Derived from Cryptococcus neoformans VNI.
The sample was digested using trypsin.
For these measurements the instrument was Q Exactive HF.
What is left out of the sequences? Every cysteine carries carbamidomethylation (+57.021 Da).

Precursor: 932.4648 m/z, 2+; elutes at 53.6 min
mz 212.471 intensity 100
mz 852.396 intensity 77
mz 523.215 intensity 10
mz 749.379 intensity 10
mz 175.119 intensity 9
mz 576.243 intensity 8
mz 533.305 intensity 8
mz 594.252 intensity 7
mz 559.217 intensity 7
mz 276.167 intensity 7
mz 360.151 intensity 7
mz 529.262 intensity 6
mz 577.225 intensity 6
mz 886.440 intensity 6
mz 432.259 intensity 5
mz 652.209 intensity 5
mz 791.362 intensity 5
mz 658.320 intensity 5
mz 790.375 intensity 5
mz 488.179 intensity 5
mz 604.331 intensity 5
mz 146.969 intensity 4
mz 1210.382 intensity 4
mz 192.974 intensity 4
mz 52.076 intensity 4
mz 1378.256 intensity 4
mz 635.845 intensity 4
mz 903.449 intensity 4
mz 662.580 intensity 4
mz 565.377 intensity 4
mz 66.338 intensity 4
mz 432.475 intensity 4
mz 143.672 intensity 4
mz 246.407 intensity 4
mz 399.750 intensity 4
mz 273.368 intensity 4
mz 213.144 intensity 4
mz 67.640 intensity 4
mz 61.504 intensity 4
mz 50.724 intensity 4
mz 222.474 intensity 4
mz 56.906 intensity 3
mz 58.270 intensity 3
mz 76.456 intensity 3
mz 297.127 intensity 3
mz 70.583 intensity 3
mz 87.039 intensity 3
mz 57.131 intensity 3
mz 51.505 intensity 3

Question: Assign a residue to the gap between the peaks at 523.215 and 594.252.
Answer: The gap comes to 71.037. The residue that fits is alanine (A), residue mass 71.037.

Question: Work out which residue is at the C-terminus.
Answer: It is arginine (R).

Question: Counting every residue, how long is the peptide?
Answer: 18 amino acid residues.

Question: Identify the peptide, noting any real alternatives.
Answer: TSGNYATIIGHSETGVTR
Chance of being right: 99%
Runners-up: -

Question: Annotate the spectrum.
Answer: 175.119 [y(1)] | 276.167 [y(2)] | 360.151 [b(4)] | 432.259 [y(4)] | 523.215 [b(5)] | 533.305 [y(5)] | 576.243 [b(6)-H2O] | 577.225 [b(6)-NH3] | 594.252 [b(6)] | 635.845 [y(12)++] | 749.379 [y(7)] | 790.375 [b(8)-H2O] | 791.362 [b(8)-NH3] | 886.440 [y(8)] | 903.449 [b(9)-H2O]

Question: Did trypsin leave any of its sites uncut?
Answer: None present.